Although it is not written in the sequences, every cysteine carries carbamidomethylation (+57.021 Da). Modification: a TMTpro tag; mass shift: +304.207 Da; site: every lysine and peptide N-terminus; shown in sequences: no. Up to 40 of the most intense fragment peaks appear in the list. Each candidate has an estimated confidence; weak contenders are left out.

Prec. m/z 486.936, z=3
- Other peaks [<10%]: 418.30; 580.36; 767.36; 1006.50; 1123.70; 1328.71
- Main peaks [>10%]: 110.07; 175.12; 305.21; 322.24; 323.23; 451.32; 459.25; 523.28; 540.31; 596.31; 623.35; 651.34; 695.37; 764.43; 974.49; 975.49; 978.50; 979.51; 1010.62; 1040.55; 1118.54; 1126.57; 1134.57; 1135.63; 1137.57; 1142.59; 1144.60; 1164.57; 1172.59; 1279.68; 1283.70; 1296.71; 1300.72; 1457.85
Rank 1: W[Dioxidation]QIVHFHR (90%)
Mods: dioxidation on W1
Chemical formula: C62[13C]7H100N18[15N]2O15
Calculated mass: 1457.7853 Da
Share of listed intensity explained: 25%
Bonds covered: 6 of 7
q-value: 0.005
Protein: Calcium/calmodulin-dependent protein kinase type II subunit alpha (Camk2a, P11275)
Species: Rattus norvegicus
Measured neutral mass: 1457.786 Da
Order not fixed by the main ion series: F6-H7
Annotation: y4+ 596.31 | imm H 110.07 | y1+ 175.12 | y5+ 695.37 | b1+ 523.28 | y3+ 459.25 | b2+ 651.34 | a2+ 623.35 | b3+ 764.43 | cleaved tag 305.21

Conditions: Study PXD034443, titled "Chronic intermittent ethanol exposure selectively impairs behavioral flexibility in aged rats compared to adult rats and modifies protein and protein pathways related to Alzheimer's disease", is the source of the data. Species: Rattus norvegicus. Recorded for this sample: material: hippocampus; time: aged (70 weeks old at start); tmt mix: ethanol gavage and water gavage rats; fraction: 14. Proteolysis: trypsin. Mass spectrometer used: Q Exactive HF.